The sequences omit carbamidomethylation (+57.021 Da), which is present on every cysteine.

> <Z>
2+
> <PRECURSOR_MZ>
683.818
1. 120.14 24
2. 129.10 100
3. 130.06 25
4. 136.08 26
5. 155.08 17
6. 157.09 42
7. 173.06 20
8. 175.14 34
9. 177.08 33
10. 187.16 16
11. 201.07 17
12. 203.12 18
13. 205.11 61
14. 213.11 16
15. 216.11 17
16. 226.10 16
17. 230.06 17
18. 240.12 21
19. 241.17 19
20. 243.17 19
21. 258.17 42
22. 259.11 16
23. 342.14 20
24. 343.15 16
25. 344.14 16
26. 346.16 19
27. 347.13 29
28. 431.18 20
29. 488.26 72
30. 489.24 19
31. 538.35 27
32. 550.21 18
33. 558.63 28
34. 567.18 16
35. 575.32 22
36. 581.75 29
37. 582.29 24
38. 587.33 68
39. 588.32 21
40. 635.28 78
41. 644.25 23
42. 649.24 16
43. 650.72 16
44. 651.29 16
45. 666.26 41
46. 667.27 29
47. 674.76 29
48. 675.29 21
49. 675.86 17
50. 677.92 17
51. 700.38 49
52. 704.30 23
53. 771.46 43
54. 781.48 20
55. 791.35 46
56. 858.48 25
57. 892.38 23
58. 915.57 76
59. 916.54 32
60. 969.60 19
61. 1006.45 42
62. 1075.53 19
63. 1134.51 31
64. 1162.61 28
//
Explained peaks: none made
What it could be: not identified
Neutral mass: 1365.621 Da

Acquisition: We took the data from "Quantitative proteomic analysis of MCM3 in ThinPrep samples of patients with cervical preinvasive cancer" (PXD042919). Origin (species): Homo sapiens. Sample conditions: material: cervical cytology cells (ThinPrep liquid-based sample); method: Orbitrap Fusion Lumos, DDA. The protease here was trypsin. Low-resolution MS/MS; allow 0.5 m/z on fragment masses.